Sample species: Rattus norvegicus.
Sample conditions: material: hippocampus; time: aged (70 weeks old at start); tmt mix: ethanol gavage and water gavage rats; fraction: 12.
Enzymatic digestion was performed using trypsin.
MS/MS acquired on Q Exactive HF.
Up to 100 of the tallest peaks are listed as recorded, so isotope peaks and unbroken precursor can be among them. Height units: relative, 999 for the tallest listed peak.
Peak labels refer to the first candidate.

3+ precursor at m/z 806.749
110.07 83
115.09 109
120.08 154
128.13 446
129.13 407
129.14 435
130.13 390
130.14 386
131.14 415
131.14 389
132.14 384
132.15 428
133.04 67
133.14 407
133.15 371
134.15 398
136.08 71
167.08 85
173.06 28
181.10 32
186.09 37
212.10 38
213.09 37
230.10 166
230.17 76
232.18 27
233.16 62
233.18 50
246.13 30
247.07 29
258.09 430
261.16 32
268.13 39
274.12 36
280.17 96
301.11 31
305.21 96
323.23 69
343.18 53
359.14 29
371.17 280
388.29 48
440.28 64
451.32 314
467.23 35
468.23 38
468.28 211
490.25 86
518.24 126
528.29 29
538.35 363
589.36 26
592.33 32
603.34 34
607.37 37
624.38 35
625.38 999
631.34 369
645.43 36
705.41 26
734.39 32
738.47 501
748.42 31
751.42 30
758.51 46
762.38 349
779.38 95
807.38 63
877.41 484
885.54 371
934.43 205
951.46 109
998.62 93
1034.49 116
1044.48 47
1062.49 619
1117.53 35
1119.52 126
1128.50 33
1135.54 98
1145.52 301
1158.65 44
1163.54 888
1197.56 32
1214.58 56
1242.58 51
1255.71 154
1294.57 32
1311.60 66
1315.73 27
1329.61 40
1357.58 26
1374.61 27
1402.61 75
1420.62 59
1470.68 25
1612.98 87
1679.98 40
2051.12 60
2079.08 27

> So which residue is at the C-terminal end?
K, lysine.

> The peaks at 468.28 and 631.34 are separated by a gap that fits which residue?
Taking the difference yields 163.06, in agreement with tyrosine (Y), residue mass 163.06.

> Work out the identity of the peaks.
120.08 = imm. F; 128.13 = reporter ion; 129.13 = reporter ion; 129.14 = reporter ion; 130.13 = reporter ion; 130.14 = reporter ion; 131.14 = reporter ion; 131.14 = reporter ion; 132.14 = reporter ion; 132.15 = reporter ion; 133.04 = imm. C(cam); 133.14 = reporter ion; 133.15 = reporter ion; 134.15 = reporter ion; 136.08 = imm. Y; 173.06 = int. DG; 186.09 = int. GQ; 230.10 = int. PC[Carbamidomethyl]-CO; 233.16 = int. LF-CO; 246.13 = int. C[Carbamidomethyl]L-CO; 247.07 = int. MD; 258.09 = int. PC[Carbamidomethyl]; 261.16 = int. LF; 274.12 = int. C[Carbamidomethyl]L; 301.11 = int. DGQ; 305.21 = whole tag; 359.14 = int. TPC[Carbamidomethyl]; 371.17 = int. PC[Carbamidomethyl]L; 440.28 = a1; 451.32 = y1; 468.28 = b1; 518.24 = int. PC[Carbamidomethyl]LF; 538.35 = y2; 603.34 = a2; 607.37 = y3-H2O; 625.38 = y3; 631.34 = b2; 734.39 = a3; 738.47 = y4; 762.38 = b3; 877.41 = b4; 885.54 = y5; 934.43 = b5; 998.62 = y6; 1034.49 = a6; 1044.48 = b6-H2O; 1062.49 = b6; 1135.54 = a7; 1145.52 = b7-H2O; 1158.65 = y7; 1163.54 = b7; 1242.58 = b8-H2O; 1255.71 = y8; 1402.61 = b9-H2O; 1420.62 = b9

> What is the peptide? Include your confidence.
{"[TMTpro]-YYMDGQTPC[Carbamidomethyl]LFISSK[TMTpro]": "near certain"}

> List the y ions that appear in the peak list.
y1, y2, y3, y4, y5, y6, y7 and y8.

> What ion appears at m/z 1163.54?
Peak m/z 1163.54 -> b7: the first 7 residues (YYMDGQT), charge 1+.